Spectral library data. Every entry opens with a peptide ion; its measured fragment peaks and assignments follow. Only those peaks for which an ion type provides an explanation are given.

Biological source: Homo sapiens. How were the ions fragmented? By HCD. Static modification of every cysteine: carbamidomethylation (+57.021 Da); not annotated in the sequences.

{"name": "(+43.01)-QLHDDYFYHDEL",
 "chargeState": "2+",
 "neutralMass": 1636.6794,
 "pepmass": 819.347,
 "mz": [101.0710, 102.0551, 110.0713, 120.0807, 136.0753, 144.0763, 172.0712, 217.0809, 243.1331, 245.0760, 251.1495, 253.0924, 285.1548, 301.1284, 382.1341, 394.2183, 405.1854, 422.2133, 513.2292, 537.2407, 623.2515, 631.7610, 632.2646, 652.2650, 668.2668, 676.2920, 677.2700, 680.7629, 689.2751, 733.8125, 745.2838, 753.7982, 810.3390, 810.8326, 815.3284, 823.3591, 962.3966, 986.4202, 1097.4594, 1101.4451, 1108.4280, 1125.4600, 1216.4752, 1353.5305, 1466.6193],
 "rel": [7, 11, 100, 34, 40, 12, 59, 5, 6, 12, 7, 22, 13, 7, 7, 6, 7, 19, 54, 7, 6, 9, 14, 13, 14, 14, 45, 22, 37, 22, 16, 35, 9, 46, 14, 8, 24, 9, 6, 11, 6, 24, 28, 20, 8],
 "ann": ["Imm-Q", "Imm-E", "Imm-H", "Imm-F", "Imm-Y", "a1", "b1", "int. DE-CO", "y2-H2O", "int. DE", "int. LH", "int. HD", "b2", "int. YH", "int. HDE", "a3", "b3-NH3", "b3", "y4", "b4", "b9-NH3++", "b9++", "b9++ isotope", "b5", "y10-H2O++", "y5", "y10++", "b10-NH3++", "b10++", "y11++", "b11-NH3++", "b11++", "precursor-H2O++", "precursor-NH3++", "b6", "y6", "b7", "y7", "a8", "y8", "b8-NH3", "b8", "y9", "y10", "y11"]}
Confidence: confident, 99%

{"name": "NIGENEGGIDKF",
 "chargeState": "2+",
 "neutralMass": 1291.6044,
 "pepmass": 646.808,
 "mz": [101.1071, 102.0550, 120.0804, 159.0758, 166.0859, 187.0705, 200.1389, 211.1072, 216.0967, 228.1338, 244.0912, 244.1288, 268.1302, 285.1541, 294.1793, 301.1133, 343.1615, 358.1336, 409.2066, 430.1546, 522.2899, 579.3109, 636.3354, 640.2581, 765.3746, 879.4153, 1047.4689, 1048.4624, 1065.4812],
 "rel": [1, 6, 10, 3, 2, 3, 100, 1, 4, 20, 6, 11, 2, 3, 7, 2, 3, 3, 7, 1, 1, 3, 9, 1, 2, 5, 1, 1, 25],
 "ann": ["Imm-K", "Imm-E", "Imm-F", "int. GE-CO", "y1", "int. GE", "a2", "b2-NH3", "int. EN-CO", "b2", "int. EN", "int. DK", "b3-NH3", "b3", "y2", "int. GEN", "int. GGID", "int. NEGG", "y3", "int. GENE", "y4", "y5", "y6", "b6-NH3", "y7", "y8", "y10-H2O", "y10-NH3", "y10"]}
Confidence: confident, 99%